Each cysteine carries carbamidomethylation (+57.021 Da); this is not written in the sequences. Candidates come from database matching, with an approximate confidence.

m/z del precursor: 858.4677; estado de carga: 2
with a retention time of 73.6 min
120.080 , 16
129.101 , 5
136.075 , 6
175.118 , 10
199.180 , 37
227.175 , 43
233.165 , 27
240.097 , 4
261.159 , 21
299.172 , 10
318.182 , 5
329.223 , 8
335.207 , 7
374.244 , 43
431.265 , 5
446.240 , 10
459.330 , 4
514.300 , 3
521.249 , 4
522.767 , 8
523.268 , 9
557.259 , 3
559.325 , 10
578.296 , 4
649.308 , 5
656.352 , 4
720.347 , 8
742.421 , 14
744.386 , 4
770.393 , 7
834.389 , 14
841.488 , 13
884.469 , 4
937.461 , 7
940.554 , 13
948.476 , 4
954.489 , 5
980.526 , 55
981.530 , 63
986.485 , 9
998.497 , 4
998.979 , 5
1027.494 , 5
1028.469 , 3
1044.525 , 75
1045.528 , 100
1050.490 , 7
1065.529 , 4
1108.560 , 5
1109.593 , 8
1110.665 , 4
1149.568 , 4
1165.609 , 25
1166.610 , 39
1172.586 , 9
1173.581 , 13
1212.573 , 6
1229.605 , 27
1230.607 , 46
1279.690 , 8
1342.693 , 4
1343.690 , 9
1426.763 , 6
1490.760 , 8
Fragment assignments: immonium F 120.080 | y1 175.118 | a2 199.180 | b2 227.175 | internal-IGQ 299.172 | internal-FIG 318.182 | b3 374.244 | internal-IFIG 431.265 | internal-FIGQ 446.240 | y4 521.249 | y9^2 522.767 | y9^2 M+1 523.268 | y5 649.308 | y6-CH4SO 656.352 | y6 720.347 | y7-CH4SO 770.393 | y7 834.389 | y9-CH4SO 980.526 | y9-CH4SO M+1 981.530 | y9-NH3 1027.494 | y9 1044.525 | y11-CH4SO 1165.609 | y10 1172.586 | y10 M+1 1173.581 | y11-NH3 1212.573 | y11 1229.605
Shortlist:
  IIFIGQPINAQM(+15.99)AQR (prob. 0.99)
Calculated monoisotopic mass: 1714.9189 Da
Precursor error: +1.2 ppm
Bonds covered: 10 of 14
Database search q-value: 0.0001
Stretches of unproven order: P7-I8, M12-Q14

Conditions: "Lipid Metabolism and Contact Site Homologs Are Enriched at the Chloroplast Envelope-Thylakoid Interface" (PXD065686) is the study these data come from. Source species: Lathyrus oleraceus. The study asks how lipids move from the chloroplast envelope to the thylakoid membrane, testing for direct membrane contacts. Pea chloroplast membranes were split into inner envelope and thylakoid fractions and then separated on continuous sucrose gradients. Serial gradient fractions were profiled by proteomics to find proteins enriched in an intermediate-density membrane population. Recorded for this sample: material: chloroplast membrane fraction; extract: sucrose gradient membrane fraction, in-gel tryptic digest. Proteins were cut into peptides with trypsin. The instrument was Orbitrap Eclipse.